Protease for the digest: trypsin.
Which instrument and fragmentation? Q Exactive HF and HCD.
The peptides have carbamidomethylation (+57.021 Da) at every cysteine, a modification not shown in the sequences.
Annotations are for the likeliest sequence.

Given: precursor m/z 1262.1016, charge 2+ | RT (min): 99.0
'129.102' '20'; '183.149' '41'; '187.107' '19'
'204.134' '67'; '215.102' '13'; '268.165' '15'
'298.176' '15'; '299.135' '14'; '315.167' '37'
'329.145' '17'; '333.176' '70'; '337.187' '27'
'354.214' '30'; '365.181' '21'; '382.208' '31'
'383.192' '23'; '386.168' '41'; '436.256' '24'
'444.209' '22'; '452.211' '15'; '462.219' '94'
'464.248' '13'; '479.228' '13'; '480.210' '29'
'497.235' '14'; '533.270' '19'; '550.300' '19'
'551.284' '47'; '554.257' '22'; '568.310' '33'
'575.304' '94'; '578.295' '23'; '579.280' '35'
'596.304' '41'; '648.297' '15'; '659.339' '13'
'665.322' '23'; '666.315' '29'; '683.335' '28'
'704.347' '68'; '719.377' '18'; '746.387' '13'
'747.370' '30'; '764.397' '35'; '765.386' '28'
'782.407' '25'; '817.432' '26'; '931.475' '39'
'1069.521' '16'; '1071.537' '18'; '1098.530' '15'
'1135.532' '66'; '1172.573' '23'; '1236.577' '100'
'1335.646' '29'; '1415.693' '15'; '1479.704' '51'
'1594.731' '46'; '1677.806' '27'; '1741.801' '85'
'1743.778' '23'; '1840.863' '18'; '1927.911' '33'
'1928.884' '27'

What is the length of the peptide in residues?
Number of residues: 24.

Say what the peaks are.
y11 (1236.577), y4 (462.219), y5 (575.304), y16 (1741.801), y3 (333.176), y6 (704.347), y2 (204.134), y10 (1135.532), y14 (1479.704), y15 (1594.731), b6 (596.304), b4 (386.168), y8 (931.475), y3-H2O (315.167), b8-H2O (764.397), b6-NH3 (579.280), y18 (1927.911), a6 (568.310), int(NGPI) (382.208), b7-NH3 (666.315), y12 (1335.646), b8-NH3 (765.386), b7 (683.335), y16-CH4SO (1677.806), y7 (817.432), b8 (782.407), b6-H2O (578.295), y11-CH4SO (1172.573), b7-H2O (665.322), y4-H2O (444.209), y1-H2O (129.102), a2 (187.107), y10-CH4SO (1071.537), y17 (1840.863), b3 (329.145), y20^2+ (1069.521), int(GPI) (268.165), int(PIS) (298.176), b2 (215.102), int(PISVFD) (659.339)

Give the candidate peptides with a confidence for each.
DVNGPISVFDGSVTGM[+15.9949]NLELEEGK - 0.99

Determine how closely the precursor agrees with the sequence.
Theoretical m/z 1262.0996; mass error +1.6 ppm.

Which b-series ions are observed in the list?
b2, b3, b4, b6, b7 and b8.

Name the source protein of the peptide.
Aha1 domain-containing protein (MEC18.18, Q9LHL7), residues 262 to 285 (shared; other genes: 1).